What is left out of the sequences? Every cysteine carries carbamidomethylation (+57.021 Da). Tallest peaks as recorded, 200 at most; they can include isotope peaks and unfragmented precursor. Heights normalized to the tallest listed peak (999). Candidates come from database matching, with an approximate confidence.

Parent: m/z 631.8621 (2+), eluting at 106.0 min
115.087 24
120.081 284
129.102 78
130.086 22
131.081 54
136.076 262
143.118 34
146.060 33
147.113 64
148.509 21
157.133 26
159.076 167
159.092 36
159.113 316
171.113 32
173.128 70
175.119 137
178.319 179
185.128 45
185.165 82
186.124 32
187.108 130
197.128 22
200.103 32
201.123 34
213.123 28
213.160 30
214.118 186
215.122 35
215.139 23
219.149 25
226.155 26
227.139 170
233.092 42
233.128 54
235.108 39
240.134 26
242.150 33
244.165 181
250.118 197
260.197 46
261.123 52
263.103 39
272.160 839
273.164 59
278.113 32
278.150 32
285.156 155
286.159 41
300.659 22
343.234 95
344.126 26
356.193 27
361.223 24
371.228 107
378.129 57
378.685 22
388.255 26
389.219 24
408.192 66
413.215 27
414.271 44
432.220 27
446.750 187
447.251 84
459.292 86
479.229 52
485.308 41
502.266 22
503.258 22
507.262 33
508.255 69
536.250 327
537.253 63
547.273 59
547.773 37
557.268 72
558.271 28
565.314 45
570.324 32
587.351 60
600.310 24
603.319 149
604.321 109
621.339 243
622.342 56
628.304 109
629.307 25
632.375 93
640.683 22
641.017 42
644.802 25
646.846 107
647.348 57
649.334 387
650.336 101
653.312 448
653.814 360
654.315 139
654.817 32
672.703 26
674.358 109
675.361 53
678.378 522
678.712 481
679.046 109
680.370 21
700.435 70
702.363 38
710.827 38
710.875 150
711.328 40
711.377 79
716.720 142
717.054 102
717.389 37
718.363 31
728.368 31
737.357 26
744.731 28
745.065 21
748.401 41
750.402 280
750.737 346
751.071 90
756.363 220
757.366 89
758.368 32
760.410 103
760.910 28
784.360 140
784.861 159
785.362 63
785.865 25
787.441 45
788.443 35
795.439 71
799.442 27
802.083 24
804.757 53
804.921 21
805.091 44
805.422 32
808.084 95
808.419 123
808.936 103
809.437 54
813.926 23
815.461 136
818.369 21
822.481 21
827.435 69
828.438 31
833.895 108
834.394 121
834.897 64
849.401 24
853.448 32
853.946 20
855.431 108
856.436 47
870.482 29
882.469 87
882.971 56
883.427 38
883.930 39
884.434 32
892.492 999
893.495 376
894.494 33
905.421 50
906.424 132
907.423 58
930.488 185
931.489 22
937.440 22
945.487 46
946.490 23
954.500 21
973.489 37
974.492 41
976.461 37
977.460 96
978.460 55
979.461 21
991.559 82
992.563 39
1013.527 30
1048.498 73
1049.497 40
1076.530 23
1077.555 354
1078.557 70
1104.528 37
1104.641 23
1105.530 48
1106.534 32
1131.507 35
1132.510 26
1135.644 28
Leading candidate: SALVPYFAGIPK [confident]
Modified residues: none
Precursor mass error: +2.0 ppm
Backbone bonds with an ion: 8 of 11
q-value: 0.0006
Order not fixed by the main ion series: S1-A2, Y6-F7, G9-I10
Explained peaks: immonium F = 120.081; y1-H2O+ = 129.102; y1-NH3+ = 130.086; a2+ = 131.081; immonium Y = 136.076; y1+ = 147.113; b2+ = 159.076; y2-H2O+ = 226.155; y2-NH3+ = 227.139; internal-AGI = 242.150; y2+ = 244.165; b3+ = 272.160; b3+ 13C = 273.164; a4+ = 343.234; b4+ = 371.228; internal-FAGI = 389.219; internal-PYF = 408.192; y4+ = 414.271; y8++ = 446.750; y8++ 13C = 447.251; internal-PYFA = 479.229; y5+ = 485.308; internal-VPYF = 507.262; internal-PYFAG = 536.250; internal-PYFAG 13C = 537.253; internal-PYFAGI = 649.334; internal-PYFAGI 13C = 650.336; y7+ = 795.439; y8+ = 892.492; y8+ 13C = 893.495; y8+ 13C2 = 894.494; y9+ = 991.559; y9+ 13C = 992.563; y10+ = 1104.641
Probable second peptide in the scan: SVFDDLQAQLK [z=2] - b2+ = 187.108; y2+ = 260.197; y3+ = 388.255; y4+ = 459.292; y5+ = 587.351; y6+ = 700.435; y7+ = 815.461; y8+ = 930.488; y9+ = 1077.555

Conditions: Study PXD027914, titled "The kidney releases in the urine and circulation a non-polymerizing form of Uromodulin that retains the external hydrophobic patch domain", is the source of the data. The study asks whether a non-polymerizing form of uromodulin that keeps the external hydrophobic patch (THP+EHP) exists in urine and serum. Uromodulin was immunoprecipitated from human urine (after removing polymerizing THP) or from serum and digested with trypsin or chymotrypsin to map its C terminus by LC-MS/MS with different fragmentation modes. The sample: organism: Homo sapiens; method: Orbitrap Fusion Lumos, trypsin digest, EThcD. Protein digestion was performed with trypsin. Peptide fragmentation: HCD.